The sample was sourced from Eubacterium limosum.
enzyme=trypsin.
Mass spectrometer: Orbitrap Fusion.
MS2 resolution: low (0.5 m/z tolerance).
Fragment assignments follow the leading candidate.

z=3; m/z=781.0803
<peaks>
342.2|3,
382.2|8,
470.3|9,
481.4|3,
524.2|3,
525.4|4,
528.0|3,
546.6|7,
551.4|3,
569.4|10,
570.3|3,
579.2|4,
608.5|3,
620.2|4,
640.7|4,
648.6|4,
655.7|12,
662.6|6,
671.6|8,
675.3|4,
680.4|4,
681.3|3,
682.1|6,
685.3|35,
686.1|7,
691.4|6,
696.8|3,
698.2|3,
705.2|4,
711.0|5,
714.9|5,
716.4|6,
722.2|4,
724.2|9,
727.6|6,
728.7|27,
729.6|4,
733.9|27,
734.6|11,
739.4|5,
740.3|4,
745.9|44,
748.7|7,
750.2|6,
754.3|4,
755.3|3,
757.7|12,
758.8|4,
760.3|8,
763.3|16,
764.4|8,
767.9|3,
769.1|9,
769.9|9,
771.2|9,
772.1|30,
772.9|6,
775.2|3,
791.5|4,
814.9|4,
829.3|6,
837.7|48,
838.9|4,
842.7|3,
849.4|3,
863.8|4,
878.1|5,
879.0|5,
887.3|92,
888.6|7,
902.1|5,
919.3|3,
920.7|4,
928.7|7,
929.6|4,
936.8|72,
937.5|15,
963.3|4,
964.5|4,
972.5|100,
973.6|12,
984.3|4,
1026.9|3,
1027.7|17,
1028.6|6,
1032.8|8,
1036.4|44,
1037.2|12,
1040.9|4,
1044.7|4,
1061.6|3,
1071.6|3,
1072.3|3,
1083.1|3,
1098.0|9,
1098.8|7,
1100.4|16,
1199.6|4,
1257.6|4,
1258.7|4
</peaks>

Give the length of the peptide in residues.
23 residues.

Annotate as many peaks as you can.
972.5 = y9 or y18++, 887.3 = y16++, 936.8 = y17++, 837.7 = y15++, 1036.4 = y19++, 685.3 = b14++, 772.1 = y14-H2O++, 733.9 = b15++ or y21+++, 1100.4 = y21++, 757.7 = y22+++, 655.7 = y12++, 569.4 = b7, 470.3 = b6, 1098.0 = b22++, 724.2 = y13++, 382.2 = b5-NH3, 570.3 = b7 iso1

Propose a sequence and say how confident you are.
AAGAQAVVLNHAEHPVTTAQLDK
Certainty: 99%

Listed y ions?
y12, y13, y15, y16, y17, y19, y21 and y22.

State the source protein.
Triose-phosphate isomerase (B2M23_02790, A0AAC9W230), residues 86 to 108; the same sequence is also encoded elsewhere (other genes: 1).

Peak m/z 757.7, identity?
The signal at m/z 757.7 corresponds to y22+++, namely the last 22 residues (AGAQAVVLNHAEHPVTTAQLDK), charge 3+.

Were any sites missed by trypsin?
No site was missed.